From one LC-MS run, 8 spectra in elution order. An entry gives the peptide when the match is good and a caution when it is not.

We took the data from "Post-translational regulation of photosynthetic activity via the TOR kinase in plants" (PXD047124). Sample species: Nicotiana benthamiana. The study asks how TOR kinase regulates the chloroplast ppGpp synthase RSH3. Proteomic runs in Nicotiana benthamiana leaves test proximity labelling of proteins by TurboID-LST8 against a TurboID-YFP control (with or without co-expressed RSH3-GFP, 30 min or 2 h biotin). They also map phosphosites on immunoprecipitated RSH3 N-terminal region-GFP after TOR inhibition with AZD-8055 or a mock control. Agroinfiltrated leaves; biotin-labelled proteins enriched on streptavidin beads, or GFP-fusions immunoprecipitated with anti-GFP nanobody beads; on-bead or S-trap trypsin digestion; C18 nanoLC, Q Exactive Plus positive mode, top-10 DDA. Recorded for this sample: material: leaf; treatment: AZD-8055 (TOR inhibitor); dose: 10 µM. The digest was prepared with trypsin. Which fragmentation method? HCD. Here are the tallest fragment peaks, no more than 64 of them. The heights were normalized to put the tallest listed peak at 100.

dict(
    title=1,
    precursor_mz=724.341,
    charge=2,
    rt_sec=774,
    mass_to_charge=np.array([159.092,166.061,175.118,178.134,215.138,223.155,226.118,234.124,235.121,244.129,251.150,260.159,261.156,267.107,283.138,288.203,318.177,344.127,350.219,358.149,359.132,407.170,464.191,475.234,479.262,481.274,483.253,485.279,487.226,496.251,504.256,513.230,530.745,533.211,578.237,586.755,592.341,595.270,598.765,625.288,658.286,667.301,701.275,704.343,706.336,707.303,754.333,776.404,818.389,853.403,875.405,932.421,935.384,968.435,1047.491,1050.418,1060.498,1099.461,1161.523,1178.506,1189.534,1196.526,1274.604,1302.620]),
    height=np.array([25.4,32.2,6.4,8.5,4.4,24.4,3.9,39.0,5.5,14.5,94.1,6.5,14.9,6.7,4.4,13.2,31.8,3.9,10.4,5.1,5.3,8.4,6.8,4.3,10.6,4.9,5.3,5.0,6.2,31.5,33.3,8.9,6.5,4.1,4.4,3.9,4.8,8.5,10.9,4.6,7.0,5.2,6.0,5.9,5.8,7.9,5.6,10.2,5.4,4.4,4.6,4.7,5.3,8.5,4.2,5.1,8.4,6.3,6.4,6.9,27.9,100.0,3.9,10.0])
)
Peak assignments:
223.155: a(2)
244.129: y(2)-H2O
251.150: b(2)
344.127: int PMD
496.251: y(4)
598.765: y(10)^2
625.288: y(5)
658.286: y(11)-H2O^2
667.301: y(11)^2
754.333: y(6)
853.403: y(7)
968.435: y(8)
1099.461: y(9)
1178.506: y(10)-H2O
1196.526: y(10)
Best match: LHPMDVEEPHDK with an M+1 precursor (prob. 0.99)
Bond coverage: 8 of 11

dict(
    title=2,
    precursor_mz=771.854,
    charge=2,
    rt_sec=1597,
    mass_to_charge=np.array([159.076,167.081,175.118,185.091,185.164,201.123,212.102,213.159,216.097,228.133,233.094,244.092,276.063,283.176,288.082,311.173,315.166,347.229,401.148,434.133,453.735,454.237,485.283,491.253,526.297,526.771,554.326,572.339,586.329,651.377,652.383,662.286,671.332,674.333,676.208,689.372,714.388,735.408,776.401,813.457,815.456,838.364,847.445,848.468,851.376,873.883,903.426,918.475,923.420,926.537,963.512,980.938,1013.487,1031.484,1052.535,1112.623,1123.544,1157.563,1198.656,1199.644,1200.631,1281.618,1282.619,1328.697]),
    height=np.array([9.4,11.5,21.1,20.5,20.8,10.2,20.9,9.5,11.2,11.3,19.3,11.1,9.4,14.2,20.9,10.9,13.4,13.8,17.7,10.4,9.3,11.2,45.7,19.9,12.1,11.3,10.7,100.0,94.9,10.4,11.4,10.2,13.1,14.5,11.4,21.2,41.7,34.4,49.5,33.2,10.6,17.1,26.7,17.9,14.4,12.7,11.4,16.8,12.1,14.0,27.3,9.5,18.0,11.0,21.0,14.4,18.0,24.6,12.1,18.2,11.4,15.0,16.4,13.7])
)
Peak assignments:
233.094: a(2)
347.229: y(3)
401.148: b(4)-H2O
434.133: int GTC(cam)D
554.326: y(5)-H2O
572.339: y(5)
676.208: b(6)-H2O
735.408: y(6)
963.512: y(8)
1123.544: y(9)
1281.618: y(11)
1282.619: y(11) M+1
Best match: EMGTC(cam)DLYPQSLK with an M+1 precursor (prob. 0.99)
Bond coverage: 6 of 12

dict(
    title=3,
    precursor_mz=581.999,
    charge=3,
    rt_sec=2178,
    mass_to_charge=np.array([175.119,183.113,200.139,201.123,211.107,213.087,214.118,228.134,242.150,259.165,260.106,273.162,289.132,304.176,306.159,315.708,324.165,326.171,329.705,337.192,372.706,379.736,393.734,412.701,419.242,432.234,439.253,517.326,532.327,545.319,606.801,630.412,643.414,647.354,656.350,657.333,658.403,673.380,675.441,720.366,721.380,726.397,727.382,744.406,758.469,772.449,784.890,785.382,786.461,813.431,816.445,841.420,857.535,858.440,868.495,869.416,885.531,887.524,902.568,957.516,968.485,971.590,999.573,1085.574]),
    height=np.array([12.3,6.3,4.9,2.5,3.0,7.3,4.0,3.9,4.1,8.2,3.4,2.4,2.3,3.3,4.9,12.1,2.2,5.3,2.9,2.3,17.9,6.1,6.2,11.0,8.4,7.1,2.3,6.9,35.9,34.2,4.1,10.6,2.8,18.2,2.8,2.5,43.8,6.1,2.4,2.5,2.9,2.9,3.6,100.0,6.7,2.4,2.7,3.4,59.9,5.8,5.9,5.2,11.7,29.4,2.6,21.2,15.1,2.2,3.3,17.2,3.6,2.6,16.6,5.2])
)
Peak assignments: -
Best match: unidentified

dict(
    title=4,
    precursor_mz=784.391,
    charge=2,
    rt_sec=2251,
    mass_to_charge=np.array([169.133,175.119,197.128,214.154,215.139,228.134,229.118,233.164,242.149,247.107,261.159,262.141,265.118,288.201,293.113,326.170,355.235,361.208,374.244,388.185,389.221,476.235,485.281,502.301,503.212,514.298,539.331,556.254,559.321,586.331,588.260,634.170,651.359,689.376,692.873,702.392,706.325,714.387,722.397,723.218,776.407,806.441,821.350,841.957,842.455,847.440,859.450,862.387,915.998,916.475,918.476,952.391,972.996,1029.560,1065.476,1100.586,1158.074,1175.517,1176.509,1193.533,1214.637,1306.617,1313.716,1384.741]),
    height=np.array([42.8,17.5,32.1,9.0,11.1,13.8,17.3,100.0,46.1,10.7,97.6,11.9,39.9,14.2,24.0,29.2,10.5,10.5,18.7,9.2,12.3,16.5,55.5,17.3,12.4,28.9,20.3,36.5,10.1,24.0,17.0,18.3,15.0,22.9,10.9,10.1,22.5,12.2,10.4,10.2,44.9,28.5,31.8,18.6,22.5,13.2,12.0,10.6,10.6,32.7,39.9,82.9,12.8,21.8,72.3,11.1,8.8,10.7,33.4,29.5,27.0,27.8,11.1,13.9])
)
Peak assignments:
214.154: int IQ-CO
233.164: a(2)
242.149: int IQ
261.159: b(2)
262.141: y(2)
355.235: int IQI
361.208: y(3)
374.244: b(3)
389.221: int FIQ
476.235: y(4)
502.301: b(4)
706.325: y(6)
821.350: y(7)
952.391: y(8)
1065.476: y(9)
1175.517: y(10)-H2O
1176.509: y(10)-NH3
1193.533: y(10)
1306.617: y(11)
Best match: LFIQIMDTEDVDK with an M+1 precursor (prob. 0.99)
Bond coverage: 9 of 12

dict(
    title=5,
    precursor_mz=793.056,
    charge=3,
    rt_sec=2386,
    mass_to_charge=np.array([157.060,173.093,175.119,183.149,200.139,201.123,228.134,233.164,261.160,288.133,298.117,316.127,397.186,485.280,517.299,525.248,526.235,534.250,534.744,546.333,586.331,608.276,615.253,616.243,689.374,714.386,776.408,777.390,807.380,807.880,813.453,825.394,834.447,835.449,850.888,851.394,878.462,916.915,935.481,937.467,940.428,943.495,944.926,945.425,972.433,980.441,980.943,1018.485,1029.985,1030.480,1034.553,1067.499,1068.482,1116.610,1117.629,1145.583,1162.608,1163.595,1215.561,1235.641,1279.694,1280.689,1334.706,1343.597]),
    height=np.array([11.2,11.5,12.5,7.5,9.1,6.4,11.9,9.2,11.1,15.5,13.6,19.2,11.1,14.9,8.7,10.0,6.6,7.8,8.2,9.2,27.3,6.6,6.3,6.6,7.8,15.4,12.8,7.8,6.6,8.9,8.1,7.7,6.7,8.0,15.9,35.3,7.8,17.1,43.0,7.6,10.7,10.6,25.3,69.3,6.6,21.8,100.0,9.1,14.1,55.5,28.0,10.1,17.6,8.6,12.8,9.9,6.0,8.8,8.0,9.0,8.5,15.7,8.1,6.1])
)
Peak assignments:
517.299: y(4)
526.235: b(9)-NH3^2
534.744: b(9)^2
608.276: b(10)^2
615.253: b(5)
807.380: b(7)-H2O
825.394: b(7)
878.462: y(7)
935.481: y(8)
940.428: b(8)
1034.553: y(9)
1068.482: b(9)
1145.583: y(10)-NH3
1162.608: y(10)
1215.561: b(10)
1343.597: b(11)
Best match: YQAHDPLN(deam)QFQVGDFVQLEK (prob. 0.65) / YQAHDPLNQ(deam)FQVGDFVQLEK (prob. 0.20) / none of these (prob. 0.15)
These differ only in where the modification sits.

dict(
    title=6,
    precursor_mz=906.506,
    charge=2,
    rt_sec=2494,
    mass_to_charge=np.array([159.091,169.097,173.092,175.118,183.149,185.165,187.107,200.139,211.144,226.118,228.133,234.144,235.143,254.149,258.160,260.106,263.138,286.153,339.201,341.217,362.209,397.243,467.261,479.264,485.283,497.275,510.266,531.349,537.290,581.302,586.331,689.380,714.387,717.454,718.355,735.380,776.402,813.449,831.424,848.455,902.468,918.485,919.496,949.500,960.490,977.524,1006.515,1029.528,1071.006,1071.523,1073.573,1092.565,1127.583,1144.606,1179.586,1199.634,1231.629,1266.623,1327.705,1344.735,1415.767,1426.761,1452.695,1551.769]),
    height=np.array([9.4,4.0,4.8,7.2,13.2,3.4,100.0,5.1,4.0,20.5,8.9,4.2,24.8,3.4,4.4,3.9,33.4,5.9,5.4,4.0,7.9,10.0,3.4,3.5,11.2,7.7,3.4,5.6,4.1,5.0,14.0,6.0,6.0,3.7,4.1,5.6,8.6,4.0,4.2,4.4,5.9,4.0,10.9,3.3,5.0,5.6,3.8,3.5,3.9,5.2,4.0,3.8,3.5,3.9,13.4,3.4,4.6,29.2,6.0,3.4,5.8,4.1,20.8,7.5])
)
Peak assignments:
169.097: y(2)-H2O
187.107: y(2)
254.149: b(3)-H2O
339.201: int LPQ
397.243: y(4)
467.261: int QPLQ
479.264: b(5)-H2O
497.275: b(5)
510.266: int PLQNG
949.500: b(9)
977.524: y(10)
1006.515: b(10)
1231.629: b(12)
1327.705: b(13)-NH3
1344.735: b(13)
1415.767: b(14)
1426.761: y(14)-NH3
Best match: ASLPQPLQNGPQLAPLPA (prob. 0.90)
Bond coverage: 8 of 17

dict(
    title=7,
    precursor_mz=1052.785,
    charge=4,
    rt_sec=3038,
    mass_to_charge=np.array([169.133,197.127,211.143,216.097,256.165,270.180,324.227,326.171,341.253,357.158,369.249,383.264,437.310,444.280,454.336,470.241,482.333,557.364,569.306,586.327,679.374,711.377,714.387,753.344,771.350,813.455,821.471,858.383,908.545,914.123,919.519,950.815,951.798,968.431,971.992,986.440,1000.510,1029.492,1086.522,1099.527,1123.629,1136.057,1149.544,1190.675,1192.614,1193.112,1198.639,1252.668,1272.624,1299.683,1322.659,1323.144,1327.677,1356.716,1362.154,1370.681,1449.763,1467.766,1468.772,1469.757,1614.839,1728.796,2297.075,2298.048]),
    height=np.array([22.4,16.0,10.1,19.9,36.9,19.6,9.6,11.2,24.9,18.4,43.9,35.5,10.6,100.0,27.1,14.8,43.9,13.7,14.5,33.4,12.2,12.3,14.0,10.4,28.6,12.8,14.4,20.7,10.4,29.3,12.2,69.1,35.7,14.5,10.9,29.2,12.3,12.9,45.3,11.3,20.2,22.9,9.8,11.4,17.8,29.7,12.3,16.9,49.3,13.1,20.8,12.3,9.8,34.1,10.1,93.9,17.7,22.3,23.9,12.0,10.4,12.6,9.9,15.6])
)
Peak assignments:
169.133: int PV-CO
197.127: int PV
211.143: int LP
216.097: int SQ
256.165: b(3)
270.180: y(5)-H2O^2
324.227: int ILP
326.171: int LPD
341.253: a(4)
357.158: int PVC(cam)
369.249: b(4)
383.264: int GVIL
444.280: y(4)
454.336: a(5)
470.241: int PVC(cam)L
482.333: b(5)
557.364: y(5)
569.306: int PVC(cam)LV
821.471: y(7)
908.545: b(9)
914.123: y(24)^3
971.992: y(17)^2
1029.492: y(18)^2
1086.522: y(19)^2
1123.629: b(12)
1136.057: y(20)^2
1192.614: y(21)^2
1193.112: y(21)^2 M+1
1252.668: b(13)
1272.624: y(22)^2
1299.683: y(11)
1356.716: y(12)
1362.154: y(24)-NH3^2
1370.681: y(24)^2
1449.763: b(15)-H2O
1467.766: b(15)
1468.772: b(15) M+1
Best match: VGVILPDLTSGAESQPVC(cam)LVNDVDDEKGPAYFTYIPSLK with an M+1 precursor (prob. 0.90)
Bond coverage: 18 of 38

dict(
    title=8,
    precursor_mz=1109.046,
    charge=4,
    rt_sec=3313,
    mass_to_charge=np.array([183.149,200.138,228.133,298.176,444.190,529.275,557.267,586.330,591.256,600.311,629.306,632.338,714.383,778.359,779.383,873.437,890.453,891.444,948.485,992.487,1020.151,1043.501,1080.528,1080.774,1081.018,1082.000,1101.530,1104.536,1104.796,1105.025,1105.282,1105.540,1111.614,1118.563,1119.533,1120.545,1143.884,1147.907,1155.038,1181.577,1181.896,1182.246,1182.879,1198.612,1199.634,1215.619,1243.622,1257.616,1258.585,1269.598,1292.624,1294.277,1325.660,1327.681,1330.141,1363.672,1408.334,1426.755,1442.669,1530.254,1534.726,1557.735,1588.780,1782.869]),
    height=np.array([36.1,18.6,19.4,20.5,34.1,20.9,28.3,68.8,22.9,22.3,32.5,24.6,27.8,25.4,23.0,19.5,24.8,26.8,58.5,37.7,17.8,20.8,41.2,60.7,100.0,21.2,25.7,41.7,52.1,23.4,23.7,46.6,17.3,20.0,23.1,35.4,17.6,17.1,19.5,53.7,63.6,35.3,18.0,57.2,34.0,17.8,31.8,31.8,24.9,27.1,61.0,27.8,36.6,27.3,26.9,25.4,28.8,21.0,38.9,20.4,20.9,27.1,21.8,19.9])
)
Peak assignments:
183.149: a(2)
298.176: b(3)
444.190: int PSC(cam)V
557.267: b(5)
591.256: int PSC(cam)VF
629.306: y(11)^2
778.359: y(7)
873.437: y(8)-H2O
890.453: b(8)
891.444: y(8)
948.485: y(17)^2
992.487: y(9)
1043.501: y(29)^3
1080.528: y(39)^4
1080.774: y(39)^4 M+1
1081.018: y(39)^4 M+2
1104.536: precursor-NH3^4
1104.796: precursor-NH3^4 M+1
1105.540: y(30)^3
1118.563: b(10)
1120.545: y(10)
1143.884: y(31)^3
1155.038: b(21)^2
1181.577: y(32)^3
1243.622: y(34)^3
1257.616: y(11)
1292.624: y(35)^3
1325.660: b(24)^2
1782.869: y(16)
Best match: IPSC(cam)VFSVLDWAVSGRPGGC(cam)YLDLPTDVLHQTISESEAQK with an M+1 precursor (prob. 0.90)
Bond coverage: 16 of 39